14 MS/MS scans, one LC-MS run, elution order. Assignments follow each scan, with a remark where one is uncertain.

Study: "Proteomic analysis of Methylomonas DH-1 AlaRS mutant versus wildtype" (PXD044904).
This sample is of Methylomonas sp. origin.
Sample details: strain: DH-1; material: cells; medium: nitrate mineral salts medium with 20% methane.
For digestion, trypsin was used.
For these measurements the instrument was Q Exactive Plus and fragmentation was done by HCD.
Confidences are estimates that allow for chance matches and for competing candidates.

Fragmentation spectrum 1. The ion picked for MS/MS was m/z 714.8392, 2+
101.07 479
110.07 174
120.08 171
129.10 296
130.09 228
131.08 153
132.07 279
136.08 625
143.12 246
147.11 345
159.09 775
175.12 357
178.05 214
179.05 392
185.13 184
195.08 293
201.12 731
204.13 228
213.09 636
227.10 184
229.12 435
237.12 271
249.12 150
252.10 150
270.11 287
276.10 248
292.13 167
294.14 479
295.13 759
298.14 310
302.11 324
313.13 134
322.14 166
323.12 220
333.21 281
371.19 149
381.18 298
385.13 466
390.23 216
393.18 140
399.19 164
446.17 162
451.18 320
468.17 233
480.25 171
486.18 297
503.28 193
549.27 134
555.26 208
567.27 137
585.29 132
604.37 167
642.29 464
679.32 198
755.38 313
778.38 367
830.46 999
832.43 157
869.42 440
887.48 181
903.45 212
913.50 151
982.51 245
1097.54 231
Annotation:
175.12 → y1 +R
555.26 → y5
642.29 → y6 +S
755.38 → y7 +L
869.42 → y8 +N
982.51 → y9 +L
1097.54 → y10 +D
549.27 → y10^2
446.17 → b4
313.13 → b3-H2O
110.07 → H immonium
159.09 → W immonium
Top candidate: GSWDLNLSGHGER isolated at M+1 (0.99)

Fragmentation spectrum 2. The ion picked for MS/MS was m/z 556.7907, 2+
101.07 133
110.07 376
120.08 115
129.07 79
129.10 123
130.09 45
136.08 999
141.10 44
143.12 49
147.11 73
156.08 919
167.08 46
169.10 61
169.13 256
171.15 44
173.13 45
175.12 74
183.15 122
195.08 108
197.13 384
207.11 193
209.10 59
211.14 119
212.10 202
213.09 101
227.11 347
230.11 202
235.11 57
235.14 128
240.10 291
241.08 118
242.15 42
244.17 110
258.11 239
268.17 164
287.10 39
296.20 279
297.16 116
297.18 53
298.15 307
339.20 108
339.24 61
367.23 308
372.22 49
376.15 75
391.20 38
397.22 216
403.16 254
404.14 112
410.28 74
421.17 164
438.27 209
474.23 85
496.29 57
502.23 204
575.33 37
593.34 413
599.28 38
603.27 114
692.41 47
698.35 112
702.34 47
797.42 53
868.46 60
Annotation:
156.08 → y1 +H
227.11 → y2 +A
298.15 → y3 +A
397.22 → y4 +V
496.29 → y5 +V
593.34 → y6 +P
297.18 → y6^2
692.41 → y7 +V
258.11 → b2 +QE
421.17 → b3 +Y
209.10 → y2-H2O
240.10 → b2-H2O
241.08 → b2-NH3
403.16 → b3-H2O
404.14 → b3-NH3
502.23 → b4-H2O
599.28 → b5-H2O
698.35 → b6-H2O
797.42 → b7-H2O
868.46 → b8-H2O
101.07 → a1
230.11 → a2
169.13 → internal-VP-CO
197.13 → internal-VP
242.15 → internal-VAA
296.20 → internal-VPV
367.23 → internal-PVVA
438.27 → internal-PVVAA
110.07 → H immonium
136.08 → Y immonium
Top candidate: QEYVPVVAAH (0.99)

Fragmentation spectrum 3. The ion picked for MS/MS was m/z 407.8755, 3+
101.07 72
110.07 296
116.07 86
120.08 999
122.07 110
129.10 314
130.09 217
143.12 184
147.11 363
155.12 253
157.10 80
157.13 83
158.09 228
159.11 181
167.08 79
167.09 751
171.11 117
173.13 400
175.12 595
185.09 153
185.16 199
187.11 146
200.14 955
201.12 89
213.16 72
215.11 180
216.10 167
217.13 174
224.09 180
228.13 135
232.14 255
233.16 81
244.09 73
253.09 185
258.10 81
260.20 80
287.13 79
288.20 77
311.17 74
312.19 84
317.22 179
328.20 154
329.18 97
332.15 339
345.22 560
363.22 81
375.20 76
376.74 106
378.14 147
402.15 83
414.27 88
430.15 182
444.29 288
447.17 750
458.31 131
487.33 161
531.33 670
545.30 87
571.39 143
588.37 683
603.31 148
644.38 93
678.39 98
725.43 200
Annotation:
175.12 → y1 +R
232.14 → y2 +G
345.22 → y3 +L
444.29 → y4 +V
531.33 → y5 +S
678.39 → y6 +F
332.15 → b2 +(cam)-HH
447.17 → b3 +D
224.09 → b3^2
158.09 → y1-NH3
215.11 → y2-NH3
328.20 → y3-NH3
167.09 → a1
143.12 → internal-LG-CO
159.11 → internal-SV-CO
171.11 → internal-LG
185.16 → internal-VL-CO
187.11 → internal-SV
213.16 → internal-VL
253.09 → internal-HD
110.07 → H immonium
120.08 → F immonium
Top candidate: (cam)-HHDPFSVLGR (0.55) / HH(cam)DPFSVLGR (0.10) / H(cam)HDPFSVLGR (0.10) / something else (0.25)
These differ only in where the modification sits.

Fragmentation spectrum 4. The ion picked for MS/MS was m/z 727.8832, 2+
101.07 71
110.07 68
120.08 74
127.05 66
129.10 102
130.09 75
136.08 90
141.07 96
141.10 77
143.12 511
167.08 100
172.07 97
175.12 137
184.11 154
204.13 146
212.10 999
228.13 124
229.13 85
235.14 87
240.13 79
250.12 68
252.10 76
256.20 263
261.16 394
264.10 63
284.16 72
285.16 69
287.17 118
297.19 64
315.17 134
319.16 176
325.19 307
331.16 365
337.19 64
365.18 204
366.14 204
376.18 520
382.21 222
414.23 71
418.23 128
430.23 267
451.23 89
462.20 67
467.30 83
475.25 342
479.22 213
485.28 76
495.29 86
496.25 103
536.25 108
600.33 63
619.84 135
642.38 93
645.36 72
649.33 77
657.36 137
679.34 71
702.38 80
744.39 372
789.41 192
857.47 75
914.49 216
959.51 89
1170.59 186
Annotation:
261.16 → y2 +KN
376.18 → y3 +D
475.25 → y4 +V
645.36 → y6 +GI
702.38 → y7 +G
789.41 → y8 +S
959.51 → y10 +GI
172.07 → b2 +GN
496.25 → b5 +PNL
252.10 → b3-NH3
366.14 → b4-NH3
479.22 → b5-NH3
536.25 → b6-NH3
649.33 → b7-NH3
228.13 → internal-GGI
285.16 → internal-NLG
315.17 → internal-GISG
325.19 → internal-PNL
382.21 → internal-PNLG
495.29 → internal-PNLGI
Top candidate: GNPNLGISGGIVDKN (0.98)

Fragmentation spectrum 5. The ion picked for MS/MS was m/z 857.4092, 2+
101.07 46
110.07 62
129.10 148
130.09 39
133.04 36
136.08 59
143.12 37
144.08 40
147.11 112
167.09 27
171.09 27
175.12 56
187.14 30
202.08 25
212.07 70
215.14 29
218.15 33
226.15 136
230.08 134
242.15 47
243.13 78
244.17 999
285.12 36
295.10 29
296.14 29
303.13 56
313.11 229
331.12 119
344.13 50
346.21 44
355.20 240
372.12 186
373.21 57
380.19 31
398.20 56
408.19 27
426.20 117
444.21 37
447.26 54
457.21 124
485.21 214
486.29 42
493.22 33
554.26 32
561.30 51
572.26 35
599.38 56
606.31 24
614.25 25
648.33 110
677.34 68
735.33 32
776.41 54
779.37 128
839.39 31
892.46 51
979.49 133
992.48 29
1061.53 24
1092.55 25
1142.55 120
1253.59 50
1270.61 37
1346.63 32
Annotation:
147.11 → y1 +K
218.15 → y2 +A
346.21 → y4 +GA
447.26 → y5 +T
561.30 → y6 +N
648.33 → y7 +S
779.37 → y8 +M
892.46 → y9 +I
979.49 → y10 +S
1142.55 → y11 +Y
1270.61 → y12 +Q
230.08 → b2 +(carb)-EG
331.12 → b3 +T
444.21 → b4 +L
572.26 → b5 +Q
735.33 → b6 +Y
129.10 → y1-H2O
130.09 → y1-NH3
1253.59 → y12-NH3
212.07 → b2-H2O
313.11 → b3-H2O
426.20 → b4-H2O
554.26 → b5-H2O
202.08 → a2
303.13 → a3
101.07 → Q immonium
136.08 → Y immonium
Top candidate: (carb)-EGTLQYSIMSNTGAAK (0.85) / something else (0.15)

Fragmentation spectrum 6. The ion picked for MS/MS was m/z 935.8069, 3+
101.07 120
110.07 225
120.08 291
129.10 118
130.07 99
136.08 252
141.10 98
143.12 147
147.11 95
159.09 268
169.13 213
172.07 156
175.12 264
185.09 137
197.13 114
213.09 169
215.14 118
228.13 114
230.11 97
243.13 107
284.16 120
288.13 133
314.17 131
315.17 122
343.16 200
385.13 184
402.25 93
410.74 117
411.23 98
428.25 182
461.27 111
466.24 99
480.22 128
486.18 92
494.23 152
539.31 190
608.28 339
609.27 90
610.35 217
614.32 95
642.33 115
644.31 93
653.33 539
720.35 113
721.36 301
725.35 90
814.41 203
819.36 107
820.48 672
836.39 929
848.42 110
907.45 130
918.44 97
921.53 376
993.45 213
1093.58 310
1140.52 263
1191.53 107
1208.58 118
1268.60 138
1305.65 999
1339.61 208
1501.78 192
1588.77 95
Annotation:
175.12 → y1 +R
402.25 → y3 +NI
539.31 → y4 +H
610.35 → y5 +A
820.48 → y7 +PL
410.74 → y7^2
921.53 → y8 +T
461.27 → y8^2
1093.58 → y10 +GD
1305.65 → y12 +PD
653.33 → y12^2
1501.78 → y14 +PV
343.16 → b4
642.33 → b6 +LW
143.12 → a2
315.17 → a4
169.13 → internal-PV-CO
185.09 → internal-SP
197.13 → internal-PV
213.09 → internal-PD
228.13 → internal-NI
284.16 → internal-VSP
288.13 → internal-WT
385.13 → internal-PDGD
486.18 → internal-PDGDT
110.07 → H immonium
159.09 → W immonium
Top candidate: LGDGLWTWTSVSPVPDGDTPLAHNIR isolated at M+1 (0.90)

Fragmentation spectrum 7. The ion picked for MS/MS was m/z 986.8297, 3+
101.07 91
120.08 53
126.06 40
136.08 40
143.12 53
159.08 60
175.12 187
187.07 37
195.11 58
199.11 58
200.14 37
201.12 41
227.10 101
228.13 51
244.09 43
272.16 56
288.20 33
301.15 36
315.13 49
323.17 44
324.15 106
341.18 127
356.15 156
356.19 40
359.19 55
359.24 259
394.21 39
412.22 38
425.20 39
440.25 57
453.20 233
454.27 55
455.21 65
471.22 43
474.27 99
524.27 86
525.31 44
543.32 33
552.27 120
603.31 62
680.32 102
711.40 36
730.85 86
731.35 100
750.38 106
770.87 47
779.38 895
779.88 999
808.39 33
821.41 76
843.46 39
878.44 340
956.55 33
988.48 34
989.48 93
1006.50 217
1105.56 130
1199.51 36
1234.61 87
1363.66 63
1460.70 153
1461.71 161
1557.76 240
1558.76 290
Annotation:
175.12 → y1 +R
288.20 → y2 +I
359.24 → y3 +A
474.27 → y4 +D
603.31 → y5 +E
750.38 → y6 +F
821.41 → y7 +A
878.44 → y8 +G
1006.50 → y9 +Q
1105.56 → y10 +V
1234.61 → y11 +E
1363.66 → y12 +E
1460.70 → y13 +P
730.85 → y13^2
1557.76 → y14 +P
779.38 → y14^2
159.08 → b2 +TG
272.16 → b3 +I
359.19 → b4 +S
543.32 → b6 +IA
843.46 → b9 +SVN
956.55 → b10 +L
988.48 → y9-H2O
989.48 → y9-NH3
770.87 → y14-NH3^2
341.18 → b4-H2O
454.27 → b5-H2O
525.31 → b6-H2O
711.40 → b8-H2O
187.07 → internal-DA
195.11 → internal-PP
199.11 → internal-PE-CO
200.14 → internal-NL-CO
201.12 → internal-IS
227.10 → internal-PE
228.13 → internal-NL
244.09 → internal-QD
301.15 → internal-SVN
315.13 → internal-QDA
323.17 → internal-QPP
324.15 → internal-PPE
356.15 → internal-PEE
356.19 → internal-NLQ
394.21 → internal-AQPP
453.20 → internal-PPEE
455.21 → internal-PEEV
471.22 → internal-NLQD
552.27 → internal-PPEEV
680.32 → internal-PPEEVQ
101.07 → Q immonium
120.08 → F immonium
731.35 → y13^2+i
779.88 → y14^2+i
1461.71 → y13+i
1558.76 → y14+i
Top candidate: TGISIASVNLQDAQPPEEVQGAFEDAIR isolated at M+3 (0.98)

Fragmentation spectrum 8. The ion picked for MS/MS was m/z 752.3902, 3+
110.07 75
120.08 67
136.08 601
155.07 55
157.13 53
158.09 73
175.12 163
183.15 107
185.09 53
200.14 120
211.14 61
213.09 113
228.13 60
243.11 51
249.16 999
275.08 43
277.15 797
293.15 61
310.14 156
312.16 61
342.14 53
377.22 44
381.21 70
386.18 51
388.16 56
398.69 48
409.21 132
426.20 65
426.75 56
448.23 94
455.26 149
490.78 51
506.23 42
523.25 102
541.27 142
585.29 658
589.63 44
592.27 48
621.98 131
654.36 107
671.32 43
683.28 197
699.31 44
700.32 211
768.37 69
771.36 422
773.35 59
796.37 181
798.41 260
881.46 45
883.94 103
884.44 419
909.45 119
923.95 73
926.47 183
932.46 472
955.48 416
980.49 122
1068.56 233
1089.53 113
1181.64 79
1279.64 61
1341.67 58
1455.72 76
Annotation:
175.12 → y1 +R
448.23 → y3 +C(cam)L
585.29 → y4 +H
293.15 → y4^2
700.32 → y5 +D
771.36 → y6 +A
386.18 → y6^2
884.44 → y7 +I
955.48 → y8 +A
1068.56 → y9 +L
1181.64 → y10 +L
1341.67 → y11 +C(cam)
1455.72 → y12 +N
883.94 → y15^2 +PDV
932.46 → y16^2 +P
621.98 → y16^3
277.15 → b2 +IY
158.09 → y1-NH3
923.95 → y16-NH3^2
980.49 → y17-NH3^2
249.16 → a2
183.15 → internal-LP-CO
185.09 → internal-PD-CO
211.14 → internal-LP
213.09 → internal-PD
275.08 → internal-NC(cam)
310.14 → internal-PPD
312.16 → internal-PDV
388.16 → internal-NC(cam)L
409.21 → internal-PPDV
426.20 → internal-PDVN
523.25 → internal-PPDVN
683.28 → internal-PPDVNC(cam)
699.31 → internal-PDVNC(cam)L
110.07 → H immonium
136.08 → Y immonium
Top candidate: IYLPPDVNC(cam)LLAIADHC(cam)LR isolated at M+2 (0.99)

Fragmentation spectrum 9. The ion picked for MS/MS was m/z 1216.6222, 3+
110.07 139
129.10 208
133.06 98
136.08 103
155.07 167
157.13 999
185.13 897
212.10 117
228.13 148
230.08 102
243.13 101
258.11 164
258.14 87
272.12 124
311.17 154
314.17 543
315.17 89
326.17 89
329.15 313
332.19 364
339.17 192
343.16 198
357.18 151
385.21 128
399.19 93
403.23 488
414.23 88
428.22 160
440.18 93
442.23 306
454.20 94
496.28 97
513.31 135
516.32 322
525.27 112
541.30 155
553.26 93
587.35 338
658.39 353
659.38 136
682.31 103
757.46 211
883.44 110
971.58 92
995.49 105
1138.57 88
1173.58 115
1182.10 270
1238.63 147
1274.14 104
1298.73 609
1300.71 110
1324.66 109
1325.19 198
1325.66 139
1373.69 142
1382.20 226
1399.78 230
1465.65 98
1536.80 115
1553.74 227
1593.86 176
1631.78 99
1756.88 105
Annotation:
332.19 → y3 +GQK
403.23 → y4 +A
516.32 → y5 +L
587.35 → y6 +A
658.39 → y7 +A
757.46 → y8 +V
1298.73 → y13
1399.78 → y14 +T
1593.86 → y16 +GH
1182.10 → y23^2
1238.63 → y24^2 +I
1382.20 → y27^2 +DTA
185.13 → b2 +AI
314.17 → b3 +E
385.21 → b4 +A
442.23 → b5 +G
541.30 → b6 +V
883.44 → b9 +DNI
129.10 → y1-H2O
258.14 → y2-NH3
315.17 → y3-NH3
1173.58 → y23-NH3^2
1373.69 → y27-NH3^2
157.13 → a2
414.23 → a5
228.13 → internal-NI
230.08 → internal-DN
243.13 → internal-IE
258.11 → internal-EAG
272.12 → internal-GVD
329.15 → internal-VDN
343.16 → internal-DNI
357.18 → internal-EAGV
110.07 → H immonium
136.08 → Y immonium
Top candidate: AIEAGVDNIDTAISSLSMTYGHTPTETIVAALAGQK isolated at M+2 (0.98)

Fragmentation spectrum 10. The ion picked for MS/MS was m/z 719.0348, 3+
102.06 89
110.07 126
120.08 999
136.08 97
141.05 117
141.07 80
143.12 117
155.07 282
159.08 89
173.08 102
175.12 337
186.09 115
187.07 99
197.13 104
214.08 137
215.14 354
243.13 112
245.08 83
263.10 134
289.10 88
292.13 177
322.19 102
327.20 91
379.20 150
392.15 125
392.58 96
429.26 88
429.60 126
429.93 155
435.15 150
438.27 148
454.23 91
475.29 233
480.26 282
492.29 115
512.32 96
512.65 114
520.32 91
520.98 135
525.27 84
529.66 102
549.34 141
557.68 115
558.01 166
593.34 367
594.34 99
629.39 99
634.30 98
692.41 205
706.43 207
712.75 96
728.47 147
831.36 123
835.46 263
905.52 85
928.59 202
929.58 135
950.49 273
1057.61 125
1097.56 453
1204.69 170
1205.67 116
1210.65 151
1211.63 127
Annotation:
175.12 → y1 +R
322.19 → y2 +F
379.20 → y3 +G
480.26 → y4 +T
593.34 → y5 +I
706.43 → y6 +I
835.46 → y7 +E
950.49 → y8 +D
1097.56 → y9 +F
1210.65 → y10 +I
243.13 → b2 +EI
831.36 → b9
454.23 → b5-H2O
525.27 → b6-H2O
102.06 → a1
215.14 → a2
141.07 → internal-AS-H2O
159.08 → internal-AS
245.08 → internal-DE
263.10 → internal-FD
289.10 → internal-AGC(cam)
392.15 → internal-FDE
120.08 → F immonium
Top candidate: EIASAAGC(cam)ALIFDEIITGFR isolated at M+1 (0.99)

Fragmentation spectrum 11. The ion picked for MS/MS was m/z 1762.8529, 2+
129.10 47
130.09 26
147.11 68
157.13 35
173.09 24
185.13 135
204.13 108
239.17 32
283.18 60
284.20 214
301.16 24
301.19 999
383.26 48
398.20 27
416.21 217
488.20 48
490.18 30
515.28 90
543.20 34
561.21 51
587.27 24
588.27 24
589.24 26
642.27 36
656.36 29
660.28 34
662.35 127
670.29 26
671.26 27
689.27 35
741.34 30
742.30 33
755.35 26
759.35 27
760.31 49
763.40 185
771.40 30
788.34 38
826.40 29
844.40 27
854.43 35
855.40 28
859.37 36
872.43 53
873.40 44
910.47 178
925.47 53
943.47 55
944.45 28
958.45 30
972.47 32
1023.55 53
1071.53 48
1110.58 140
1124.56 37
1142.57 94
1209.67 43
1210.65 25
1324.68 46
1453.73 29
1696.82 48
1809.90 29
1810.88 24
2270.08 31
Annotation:
147.11 → y1 +K
204.13 → y2 +G
301.19 → y3 +P
416.21 → y4 +D
515.28 → y5 +V
662.35 → y6 +F
763.40 → y7 +T
910.47 → y8 +F
1023.55 → y9 +L
1110.58 → y10 +S
1209.67 → y11 +V
1324.68 → y12 +D
1453.73 → y13 +E
1810.88 → y16 +LN(deam)E
2270.08 → y20
185.13 → b2 +AI
284.20 → b3 +V
383.26 → b4 +V
656.36 → b7 +GDT
872.43 → b9 +DT
943.47 → b10 +A
1071.53 → b11 +Q
1142.57 → b12 +A
129.10 → y1-H2O
130.09 → y1-NH3
283.18 → y3-H2O
398.20 → y4-H2O
854.43 → b9-H2O
925.47 → b10-H2O
1124.56 → b12-H2O
1696.82 → b17-H2O
1809.90 → b18-H2O
157.13 → a2
173.09 → internal-TA
Top candidate: AIVVGDTDTAQALGC(cam)LELN(deam)EEDVSLFTFVDPGK (0.85) / something else (0.15)

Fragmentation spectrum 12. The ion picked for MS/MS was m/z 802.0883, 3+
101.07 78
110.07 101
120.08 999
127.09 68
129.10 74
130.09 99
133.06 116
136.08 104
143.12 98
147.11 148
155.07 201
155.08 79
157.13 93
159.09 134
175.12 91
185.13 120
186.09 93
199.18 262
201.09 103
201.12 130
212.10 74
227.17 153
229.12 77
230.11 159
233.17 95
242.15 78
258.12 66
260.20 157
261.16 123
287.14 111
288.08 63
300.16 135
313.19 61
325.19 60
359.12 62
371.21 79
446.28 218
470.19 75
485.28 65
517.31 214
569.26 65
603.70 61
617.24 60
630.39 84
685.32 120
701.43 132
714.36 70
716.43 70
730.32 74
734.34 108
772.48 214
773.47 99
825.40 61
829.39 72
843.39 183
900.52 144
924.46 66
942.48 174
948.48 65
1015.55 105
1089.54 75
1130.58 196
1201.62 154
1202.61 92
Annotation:
147.11 → y1 +K
260.20 → y2 +L
446.28 → y3 +W
517.31 → y4 +A
630.39 → y5 +L
701.43 → y6 +A
772.48 → y7 +A
900.52 → y9 +GA
1015.55 → y10 +D
1130.58 → y11 +D
1201.62 → y12 +A
227.17 → b2 +IL
714.36 → b7
942.48 → b9 +EV
1089.54 → b10 +F
129.10 → y1-H2O
130.09 → y1-NH3
825.40 → b8-H2O
924.46 → b9-H2O
199.18 → a2
157.13 → internal-LA-CO
185.13 → internal-LA
201.09 → internal-EA
201.12 → internal-EV-CO
229.12 → internal-EV
233.17 → internal-FL-CO
258.12 → internal-AW
261.16 → internal-FL
288.08 → internal-DDG
300.16 → internal-AEV
359.12 → internal-ADDG
371.21 → internal-LAW
120.08 → F immonium
159.09 → W immonium
Top candidate: ILESEAAEVFLADDGAAALAWLK isolated at M+1 (0.99)

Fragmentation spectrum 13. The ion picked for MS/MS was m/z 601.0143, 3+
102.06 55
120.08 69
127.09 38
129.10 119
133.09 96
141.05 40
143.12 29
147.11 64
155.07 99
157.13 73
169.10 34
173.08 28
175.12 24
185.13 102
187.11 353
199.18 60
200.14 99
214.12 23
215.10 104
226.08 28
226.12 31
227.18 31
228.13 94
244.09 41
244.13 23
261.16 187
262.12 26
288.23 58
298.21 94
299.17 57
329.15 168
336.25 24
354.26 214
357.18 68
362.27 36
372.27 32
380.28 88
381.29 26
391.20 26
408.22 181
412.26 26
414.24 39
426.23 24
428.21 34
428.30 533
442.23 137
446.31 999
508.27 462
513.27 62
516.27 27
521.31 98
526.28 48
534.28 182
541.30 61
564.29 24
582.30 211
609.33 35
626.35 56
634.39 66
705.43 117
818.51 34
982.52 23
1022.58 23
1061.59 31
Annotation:
147.11 → y1 +K
261.16 → y2 +N
408.22 → y3 +F
521.31 → y4 +I
634.39 → y5 +L
705.43 → y6 +A
818.51 → y7 +L
215.10 → b2 +DV
329.15 → b3 +N
442.23 → b4 +I
513.27 → b5 +A
626.35 → b6 +L
982.52 → b9 +INE
129.10 → y1-H2O
244.13 → y2-NH3
391.20 → y3-NH3
609.33 → b6-NH3
187.11 → a2
414.24 → a4
298.21 → internal-IAL
299.17 → internal-NIA
357.18 → internal-INE
412.26 → internal-NIAL
428.21 → internal-NELA
102.06 → E immonium
120.08 → F immonium
Top candidate: DVNIALINELALIFNK isolated at M+1 (0.99)

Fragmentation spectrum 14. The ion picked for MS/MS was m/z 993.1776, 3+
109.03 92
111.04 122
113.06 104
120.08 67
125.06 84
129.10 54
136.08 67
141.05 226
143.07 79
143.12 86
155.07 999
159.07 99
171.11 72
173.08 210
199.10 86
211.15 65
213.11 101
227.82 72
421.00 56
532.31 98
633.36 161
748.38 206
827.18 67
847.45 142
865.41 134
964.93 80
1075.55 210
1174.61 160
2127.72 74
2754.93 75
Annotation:
532.31 → y5
633.36 → y6 +T
748.38 → y7 +D
847.45 → y8 +V
865.41 → b8
1075.55 → b10 +PL
1174.61 → b11 +V
129.10 → y1-H2O
136.08 → Y immonium
Top candidate: LYGSMELAPLVGLADC(cam)IVDLVDTGNTLK (0.90)